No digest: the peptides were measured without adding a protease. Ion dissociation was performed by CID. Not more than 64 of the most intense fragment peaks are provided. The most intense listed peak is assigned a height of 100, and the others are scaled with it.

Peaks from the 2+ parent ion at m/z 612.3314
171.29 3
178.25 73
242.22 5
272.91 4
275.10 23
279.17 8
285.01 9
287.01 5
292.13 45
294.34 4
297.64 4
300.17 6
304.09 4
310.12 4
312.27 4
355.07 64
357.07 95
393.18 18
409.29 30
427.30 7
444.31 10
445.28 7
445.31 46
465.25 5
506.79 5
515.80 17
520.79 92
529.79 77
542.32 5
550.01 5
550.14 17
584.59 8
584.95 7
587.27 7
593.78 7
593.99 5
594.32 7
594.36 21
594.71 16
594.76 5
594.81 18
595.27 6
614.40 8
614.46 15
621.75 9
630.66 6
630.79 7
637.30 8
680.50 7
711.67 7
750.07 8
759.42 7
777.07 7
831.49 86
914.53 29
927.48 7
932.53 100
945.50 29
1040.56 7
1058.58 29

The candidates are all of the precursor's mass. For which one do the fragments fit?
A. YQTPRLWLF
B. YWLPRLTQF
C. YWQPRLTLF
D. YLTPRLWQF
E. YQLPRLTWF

A. b and y ions matched in the spectrum: 10 for A, 2 for B, 4 for C, 2 for D and 4 for E.

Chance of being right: 99%
Annotation:
m/z 932.53: y7
m/z 520.79: b8-H2O++
m/z 831.49: y6
m/z 529.79: b8++
m/z 292.13: b2
m/z 1058.58: b8
m/z 945.50: b7
m/z 914.53: y7-H2O
m/z 275.10: b2-NH3
m/z 393.18: b3
m/z 279.17: y2
m/z 927.48: b7-H2O
m/z 759.42: b6
m/z 1040.56: b8-H2O
m/z 300.17: int LW
m/z 465.25: y3